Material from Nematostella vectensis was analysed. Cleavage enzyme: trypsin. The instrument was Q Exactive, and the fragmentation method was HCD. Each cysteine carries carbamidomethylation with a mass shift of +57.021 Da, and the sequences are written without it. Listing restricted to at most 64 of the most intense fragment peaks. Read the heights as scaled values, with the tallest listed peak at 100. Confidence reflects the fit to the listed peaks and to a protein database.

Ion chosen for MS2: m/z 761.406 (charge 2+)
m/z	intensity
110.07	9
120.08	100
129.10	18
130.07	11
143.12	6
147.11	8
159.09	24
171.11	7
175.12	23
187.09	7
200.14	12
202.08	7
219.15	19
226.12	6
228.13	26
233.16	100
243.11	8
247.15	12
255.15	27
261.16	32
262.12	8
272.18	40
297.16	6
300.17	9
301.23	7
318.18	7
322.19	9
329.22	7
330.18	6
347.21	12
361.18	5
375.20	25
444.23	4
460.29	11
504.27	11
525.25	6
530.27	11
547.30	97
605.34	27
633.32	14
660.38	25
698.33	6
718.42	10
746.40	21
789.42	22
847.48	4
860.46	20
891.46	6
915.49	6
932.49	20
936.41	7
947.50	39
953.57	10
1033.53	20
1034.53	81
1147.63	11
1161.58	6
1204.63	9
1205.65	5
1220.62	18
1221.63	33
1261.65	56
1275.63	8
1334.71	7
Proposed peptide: FIGGLSSAEIPQFR
Match probability: 0.99
Elemental formula: C70H108N18O20
Calculated mass: 1520.7987 Da
Matched intensity: 58%
Backbone bonds with an ion: 11 of 13
From protein: Dihydropyrimidine dehydrogenase [NADP(+)] (NEMVEDRAFT_v1g190441, A7SJG5)
Residues: 221-234
Order taken from the database: F1-I2, P11-Q12
Labelled peaks:
- 120.08: immonium F
- 233.16: a2
- 547.30: y4
- 1034.53: y9
- 1261.65: y12
- 947.50: y8
- 261.16: b2
- 228.13: internal IGG
- 660.38: y5
- 375.20: b4
- 175.12: y1
- 789.42: y6
- 860.46: y7
- 347.21: a4
- 530.27: y4-NH3
- 300.17: b3-H2O
- 1204.63: y11
- 322.19: y2
- 171.11: internal IG
- 318.18: b3
- 143.12: internal IG-CO
- 226.12: internal PQ